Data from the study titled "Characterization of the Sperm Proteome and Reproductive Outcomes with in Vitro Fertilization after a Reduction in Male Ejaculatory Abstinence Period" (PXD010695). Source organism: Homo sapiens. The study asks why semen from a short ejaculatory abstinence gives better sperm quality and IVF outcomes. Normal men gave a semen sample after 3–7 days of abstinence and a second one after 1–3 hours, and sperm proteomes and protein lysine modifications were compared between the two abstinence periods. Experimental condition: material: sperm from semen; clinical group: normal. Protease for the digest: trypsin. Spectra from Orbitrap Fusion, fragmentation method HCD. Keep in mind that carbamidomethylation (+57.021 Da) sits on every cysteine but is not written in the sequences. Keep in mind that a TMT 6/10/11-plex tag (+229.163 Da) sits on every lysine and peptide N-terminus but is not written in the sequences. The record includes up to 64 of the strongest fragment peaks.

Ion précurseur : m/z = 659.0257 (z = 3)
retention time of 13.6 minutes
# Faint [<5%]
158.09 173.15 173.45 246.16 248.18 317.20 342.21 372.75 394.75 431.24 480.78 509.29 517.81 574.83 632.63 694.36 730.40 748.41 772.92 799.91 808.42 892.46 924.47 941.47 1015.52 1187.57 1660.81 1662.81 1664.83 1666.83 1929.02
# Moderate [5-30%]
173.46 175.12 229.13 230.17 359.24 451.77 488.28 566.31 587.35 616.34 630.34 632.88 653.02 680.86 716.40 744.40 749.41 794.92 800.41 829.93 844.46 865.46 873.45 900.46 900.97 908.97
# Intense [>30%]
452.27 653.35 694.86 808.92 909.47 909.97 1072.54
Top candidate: SNKDGGNQEVEIAR - 99%
Molecular formula: C76[13C]8H141N23[15N]2O29; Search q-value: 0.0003; Neutral mass: 1974.055 Da; Stretches of unproven order: none
Peak labels: {"y(1)-17": 158.09, "y(1)": 175.12, "y(2)-17": 229.13, "tag ion": 230.17, "y(2)": 246.16, "b(1)": 317.20, "y(3)-17": 342.21, "y(3)": 359.24, "b(3)^2+": 394.75, "b(2)": 431.24, "b(4)^2+": 452.27, "b(5)^2+": 480.78, "y(4)": 488.28, "b(6)^2+": 509.29, "b(7)^2+": 566.31, "y(5)": 587.35, "b(8)^2+": 630.34, "parent-18^3+": 653.02, "parent-17^3+": 653.35, "b(9)^2+": 694.86, "y(6)": 716.40, "b(10)^2+": 744.40, "y(12)^2+": 772.92, "b(11)-18^2+": 799.91, "b(11)-17^2+": 800.41, "b(11)^2+": 808.92, "y(13)^2+": 829.93, "y(7)": 844.46, "b(12)^2+": 865.46, "b(13)-17^2+": 892.46, "b(13)^2+": 900.97, "y(8)-17": 941.47, "y(9)": 1015.52, "y(10)": 1072.54, "y(11)": 1187.57}